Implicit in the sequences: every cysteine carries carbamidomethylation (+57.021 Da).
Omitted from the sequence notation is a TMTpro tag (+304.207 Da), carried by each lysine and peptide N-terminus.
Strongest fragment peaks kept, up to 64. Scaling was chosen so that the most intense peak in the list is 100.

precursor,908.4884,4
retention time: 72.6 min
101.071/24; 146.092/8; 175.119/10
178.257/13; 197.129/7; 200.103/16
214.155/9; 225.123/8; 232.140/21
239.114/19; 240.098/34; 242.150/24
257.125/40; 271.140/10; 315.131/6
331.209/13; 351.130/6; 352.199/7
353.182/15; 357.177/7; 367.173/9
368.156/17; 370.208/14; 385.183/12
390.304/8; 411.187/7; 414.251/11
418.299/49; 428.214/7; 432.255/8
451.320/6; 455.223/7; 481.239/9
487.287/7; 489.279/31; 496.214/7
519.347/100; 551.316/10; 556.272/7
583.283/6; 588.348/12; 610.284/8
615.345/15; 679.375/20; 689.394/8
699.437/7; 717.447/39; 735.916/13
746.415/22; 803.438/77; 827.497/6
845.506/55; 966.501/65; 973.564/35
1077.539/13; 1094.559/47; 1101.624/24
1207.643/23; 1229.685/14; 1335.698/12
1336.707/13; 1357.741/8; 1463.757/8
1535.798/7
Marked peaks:
m/z 175.119: y1+
m/z 232.140: y2+
m/z 331.209: y3+
m/z 432.255: y4+
m/z 489.279: y5+
m/z 588.348: y6+
m/z 689.394: y7+
m/z 746.415: y8+
m/z 803.438: y9+
m/z 966.501: y10+
m/z 1094.559: y11+
m/z 1207.643: y12+
m/z 1335.698: y13+
m/z 1463.757: y14+
m/z 418.299: b1+
m/z 519.347: b2+
m/z 717.447: b4+
m/z 845.506: b5+
m/z 973.564: b6+
m/z 1101.624: b7+
m/z 1229.685: b8+
m/z 1357.741: b9+
m/z 1077.539: y11-NH3+
m/z 699.437: b4-H2O+
m/z 827.497: b5-H2O+
m/z 390.304: a1+
m/z 200.103: AQ internal
m/z 214.155: QI-CO internal
m/z 242.150: QI internal
m/z 257.125: QQ internal
m/z 271.140: AQA internal
m/z 315.131: DAQ internal
m/z 357.177: QLD internal
m/z 370.208: QQI internal
m/z 385.183: QQQ internal
m/z 428.214: TPTQ internal
m/z 455.223: PTQQ internal
m/z 583.283: PTQQQ internal
m/z 101.071: immonium Q
m/z 1336.707: y13+ iso1
Possible identities:
* ITPTQQQQQIQLDAQAAQQLQYGGTVGTVGR	0.99
Modified residues: only the fixed ones | Precursor error: +4.4 ppm | Backbone bonds with an ion: 22 of 30 | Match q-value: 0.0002 | Protein: Toll-interacting protein (Tollip, Q9QZ06) | Measured neutral mass: 3629.924 Da

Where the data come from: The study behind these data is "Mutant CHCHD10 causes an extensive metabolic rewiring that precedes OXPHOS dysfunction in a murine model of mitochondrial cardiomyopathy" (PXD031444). The sample derives from Mus musculus. Sample conditions: material: heart. Protease used: trypsin. MS instrument: Orbitrap Fusion Lumos | fragmentation: HCD.